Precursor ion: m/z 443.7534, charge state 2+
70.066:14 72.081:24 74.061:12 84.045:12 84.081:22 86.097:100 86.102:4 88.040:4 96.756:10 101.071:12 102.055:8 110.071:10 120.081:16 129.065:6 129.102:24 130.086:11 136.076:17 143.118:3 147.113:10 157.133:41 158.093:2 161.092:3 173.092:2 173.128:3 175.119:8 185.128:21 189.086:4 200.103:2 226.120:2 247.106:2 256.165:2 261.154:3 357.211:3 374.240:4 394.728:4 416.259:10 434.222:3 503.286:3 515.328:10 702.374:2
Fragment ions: y1 147.113 | y2 261.154 | y3 374.240 | y4 503.286 | y6 702.374 | b2 185.128 | b3 256.165 | y1-18 129.102 | y1-17 130.086 | y3-17 357.211 | a2 157.133 | int AQ 200.103 | immonium E-18 84.045 | immonium K-17 84.081 | immonium L/I 86.097 | immonium Q 101.071 | immonium E 102.055
Rank 1: ALAQELNK [0.99]
Mods: none
Monoisotopic mass: 885.4920 Da
Share of listed intensity explained: 62%
Bonds covered: 6 of 7
Residues the ladder does not order: A1-L2

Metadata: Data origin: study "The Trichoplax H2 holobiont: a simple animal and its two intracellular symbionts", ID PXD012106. The specimen is from Trichoplax sp. H2. The sample: material: whole animals. Enzymatic digestion was performed using trypsin. The mass spectrometer used was Q Exactive, with HCD as the fragmentation method.